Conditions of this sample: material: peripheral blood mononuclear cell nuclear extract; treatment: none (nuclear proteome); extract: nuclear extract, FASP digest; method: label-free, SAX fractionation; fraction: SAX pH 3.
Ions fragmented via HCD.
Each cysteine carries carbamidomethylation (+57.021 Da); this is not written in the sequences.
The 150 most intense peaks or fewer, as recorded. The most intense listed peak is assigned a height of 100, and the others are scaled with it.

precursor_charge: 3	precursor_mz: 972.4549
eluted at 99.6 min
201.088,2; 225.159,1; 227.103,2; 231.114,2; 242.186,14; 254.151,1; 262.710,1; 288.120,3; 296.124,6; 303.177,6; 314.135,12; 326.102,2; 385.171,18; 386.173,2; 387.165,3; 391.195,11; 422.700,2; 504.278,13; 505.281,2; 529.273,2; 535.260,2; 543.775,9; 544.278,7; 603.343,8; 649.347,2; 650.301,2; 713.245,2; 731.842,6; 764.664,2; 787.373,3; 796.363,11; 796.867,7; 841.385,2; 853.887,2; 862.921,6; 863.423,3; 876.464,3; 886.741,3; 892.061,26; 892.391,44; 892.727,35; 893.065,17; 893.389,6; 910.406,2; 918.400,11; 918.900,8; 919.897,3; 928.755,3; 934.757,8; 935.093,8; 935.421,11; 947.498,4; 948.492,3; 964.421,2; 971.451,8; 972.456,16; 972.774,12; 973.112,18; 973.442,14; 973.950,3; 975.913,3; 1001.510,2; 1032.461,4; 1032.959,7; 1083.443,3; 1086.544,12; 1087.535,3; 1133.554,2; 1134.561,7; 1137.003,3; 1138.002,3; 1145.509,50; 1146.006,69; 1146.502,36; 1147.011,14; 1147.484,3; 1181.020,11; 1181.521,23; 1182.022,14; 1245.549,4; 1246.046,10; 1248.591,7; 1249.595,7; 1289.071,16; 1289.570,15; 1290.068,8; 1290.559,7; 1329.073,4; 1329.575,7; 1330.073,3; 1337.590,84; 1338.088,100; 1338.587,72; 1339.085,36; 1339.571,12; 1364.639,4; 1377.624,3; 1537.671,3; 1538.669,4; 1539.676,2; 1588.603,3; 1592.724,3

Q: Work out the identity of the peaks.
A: 1338.09 -> y(23) 2+ 13C; 1337.59 -> y(23) 2+; 1338.59 -> y(23) 2+ 13C2; 1146.01 -> y(19) 2+ 13C; 1145.51 -> y(19) 2+; 892.39 -> y(23) 3+ 13C; 1146.50 -> y(19) 2+ 13C2; 1339.09 -> y(23) 2+ 13C3; 892.73 -> y(23) 3+ 13C2; 892.06 -> y(23) 3+; 1181.52 -> y(20) 2+ 13C; 385.17 -> int PSEA; 893.07 -> y(23) 3+ 13C3; 972.46 -> p 3+; 1289.07 -> y(22) 2+; 1289.57 -> y(22) 2+ 13C; 1182.02 -> y(20) 2+ 13C2; 242.19 -> b(2); 1147.01 -> y(19) 2+ 13C3; 1086.54 -> y(8); 314.14 -> int PSE; 935.42 -> y(24) 3+ 13C2; 796.36 -> y(13) 2+; 918.40 -> y(15) 2+; 1181.02 -> y(20) 2+; 1246.05 -> y(21) 2+ 13C; 543.78 -> y(8) 2+; 918.90 -> y(15) 2+ 13C; 935.09 -> y(24) 3+ 13C; 934.76 -> y(24) 3+; 1290.07 -> y(22) 2+ 13C2; 796.87 -> y(13) 2+ 13C; 1329.58 -> y(23)-NH3 2+ 13C; 1290.56 -> y(22) 2+ 13C3; 544.28 -> y(8) 2+ 13C; 1032.96 -> y(17) 2+ 13C; 303.18 -> y(2); 731.84 -> y(12) 2+; 296.12 -> int PSE-H2O; 1032.46 -> y(17) 2+; 1329.07 -> y(23)-NH3 2+; 1245.55 -> y(21) 2+; 1330.07 -> y(23)-NH3 2+ 13C2; 288.12 -> int SEA; 975.91 -> y(16) 2+; 787.37 -> y(13)-H2O 2+; 1137.00 -> y(19)-NH3 2+; 227.10 -> int PE; 386.17 -> int PSEA 13C; 529.27 -> y(4); 853.89 -> y(14) 2+; 535.26 -> y(8)-NH3 2+; 201.09 -> int EA; 225.16 -> b(2)-NH3

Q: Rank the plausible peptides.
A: LKPSEAPELDEDEGFGDWSQRPEQR
Match confidence: firm
Also possible: none close